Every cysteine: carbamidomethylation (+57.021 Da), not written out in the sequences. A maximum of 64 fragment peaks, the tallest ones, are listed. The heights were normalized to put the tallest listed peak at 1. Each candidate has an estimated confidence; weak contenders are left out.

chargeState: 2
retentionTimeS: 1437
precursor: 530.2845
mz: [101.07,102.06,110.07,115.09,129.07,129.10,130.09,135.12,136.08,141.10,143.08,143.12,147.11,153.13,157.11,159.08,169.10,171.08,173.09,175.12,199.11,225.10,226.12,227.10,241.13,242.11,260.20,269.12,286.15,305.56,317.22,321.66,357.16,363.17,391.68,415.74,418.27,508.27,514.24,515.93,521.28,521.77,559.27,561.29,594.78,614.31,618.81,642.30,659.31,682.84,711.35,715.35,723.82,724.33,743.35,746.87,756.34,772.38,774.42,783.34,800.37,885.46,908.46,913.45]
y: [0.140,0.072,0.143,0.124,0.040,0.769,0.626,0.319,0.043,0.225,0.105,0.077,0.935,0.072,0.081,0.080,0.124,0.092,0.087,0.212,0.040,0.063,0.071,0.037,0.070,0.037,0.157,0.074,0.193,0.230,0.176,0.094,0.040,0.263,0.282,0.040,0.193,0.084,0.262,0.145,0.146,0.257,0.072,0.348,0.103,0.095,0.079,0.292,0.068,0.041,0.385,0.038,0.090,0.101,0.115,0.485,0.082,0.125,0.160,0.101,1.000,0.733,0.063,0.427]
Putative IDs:
  REPMQTGIK [99%]
Elemental formula: C44H78N14O14S | Calculated mass: 1058.5543 Da | Precursor error: +0.2 ppm | Share of listed intensity explained: 64% | Cleavages seen: 6 of 8 | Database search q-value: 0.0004 | From protein: ATP synthase F(1) complex subunit alpha, mitochondrial (Atp5f1a, Q03265) | Protein positions: 186-194 | Protein's organism: Mus musculus | Precursor neutral mass: 1058.554 Da
Interpreted peaks: 800.37 b7+ | 147.11 y1+ | 129.10 y1-H2O+ | 885.46 a8+ | 130.09 y1-NH3+ | 913.45 b8+ | 642.30 b5+ | 391.68 b7-H2O++ | 363.17 b6-H2O++ | 514.24 b4+ | 521.77 prec-NH3++ | 418.27 y4+ | 286.15 b2+ | 317.22 y3+ | 774.42 y7+ | 260.20 y2+ | 521.28 prec-H2O++ | 101.07 imm. Q | 772.38 a7+ | 743.35 b6+ | 783.34 b7-NH3+ | 614.31 a5+ | 321.66 b5++ | 159.08 int(TG) | 269.12 b2-NH3+ | 102.06 imm. E | 199.11 int(EP-CO) | 357.16 int(PMQ) | 715.35 a6+ | 227.10 int(EP)

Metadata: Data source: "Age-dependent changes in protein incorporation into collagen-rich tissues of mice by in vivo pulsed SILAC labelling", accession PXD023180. Species sampled: Mus musculus. Experimental condition: treatment: pulsed SILAC heavy lysine diet. Proteolysis was carried out with trypsin. Peptides were fragmented with HCD.